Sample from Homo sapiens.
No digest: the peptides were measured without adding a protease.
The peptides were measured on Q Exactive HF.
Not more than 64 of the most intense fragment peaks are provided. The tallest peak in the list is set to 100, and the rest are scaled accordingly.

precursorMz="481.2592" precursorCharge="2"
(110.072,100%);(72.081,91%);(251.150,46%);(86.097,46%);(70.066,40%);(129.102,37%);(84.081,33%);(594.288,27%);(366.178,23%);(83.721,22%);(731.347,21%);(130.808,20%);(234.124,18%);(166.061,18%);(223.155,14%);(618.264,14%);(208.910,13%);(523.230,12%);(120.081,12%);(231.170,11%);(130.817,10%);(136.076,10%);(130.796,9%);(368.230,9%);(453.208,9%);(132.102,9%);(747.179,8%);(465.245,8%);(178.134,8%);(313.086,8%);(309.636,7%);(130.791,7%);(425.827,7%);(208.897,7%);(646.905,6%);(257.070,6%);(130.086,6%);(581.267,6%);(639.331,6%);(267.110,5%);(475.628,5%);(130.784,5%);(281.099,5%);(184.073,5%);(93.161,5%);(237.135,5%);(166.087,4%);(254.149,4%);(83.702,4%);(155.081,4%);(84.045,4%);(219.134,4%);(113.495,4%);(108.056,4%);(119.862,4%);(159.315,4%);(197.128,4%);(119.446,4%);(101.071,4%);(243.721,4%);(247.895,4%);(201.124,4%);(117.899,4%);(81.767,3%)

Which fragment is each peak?
72.081 → imm. V
84.045 → imm. E-18
86.097 → imm. L/I
110.072 → imm. H
132.102 → y1
223.155 → a2
231.170 → y2
237.135 → int HV
251.150 → b2
267.110 → int EH
366.178 → b3
368.230 → y3
465.245 → b4
594.288 → b5
731.347 → b6

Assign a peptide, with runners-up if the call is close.
LHDVEHVL [0.99]